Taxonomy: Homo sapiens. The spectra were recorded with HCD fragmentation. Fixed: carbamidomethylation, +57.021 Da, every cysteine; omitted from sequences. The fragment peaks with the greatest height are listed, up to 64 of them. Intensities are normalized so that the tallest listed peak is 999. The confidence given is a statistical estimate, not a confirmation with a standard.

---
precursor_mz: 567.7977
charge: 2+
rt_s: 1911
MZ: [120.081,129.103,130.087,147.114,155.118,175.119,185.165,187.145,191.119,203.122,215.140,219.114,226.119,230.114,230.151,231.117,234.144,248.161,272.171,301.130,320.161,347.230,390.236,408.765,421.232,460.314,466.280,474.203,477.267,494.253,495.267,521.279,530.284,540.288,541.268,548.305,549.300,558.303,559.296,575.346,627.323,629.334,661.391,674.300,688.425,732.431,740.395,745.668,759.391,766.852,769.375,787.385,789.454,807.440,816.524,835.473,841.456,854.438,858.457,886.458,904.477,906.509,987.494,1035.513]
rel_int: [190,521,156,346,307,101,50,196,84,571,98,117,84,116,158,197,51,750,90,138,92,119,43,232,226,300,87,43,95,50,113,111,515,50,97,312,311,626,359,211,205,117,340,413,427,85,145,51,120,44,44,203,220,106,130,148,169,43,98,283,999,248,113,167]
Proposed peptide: VMDGAIASGVSK (99%)
Precursor error: +5.1 ppm
Explained intensity: 33%
Backbone bonds with an ion: 10 of 11
Protein: WD repeat-containing protein 20 (WDR20, Q8TBZ3)
Species: Homo sapiens
Annotation: y1-H2O = 129.10 | y1-NH3 = 130.09 | y1 = 147.11 | a2 = 203.12 | b2 = 231.12 | y2 = 234.14 | y4 = 390.24 | b5 = 474.20 | y5 = 477.27 | y6 = 548.31 | y7 = 661.39 | y8 = 732.43 | y9 = 789.45 | y10-H2O = 886.46 | y10 = 904.48 | y11 = 1035.51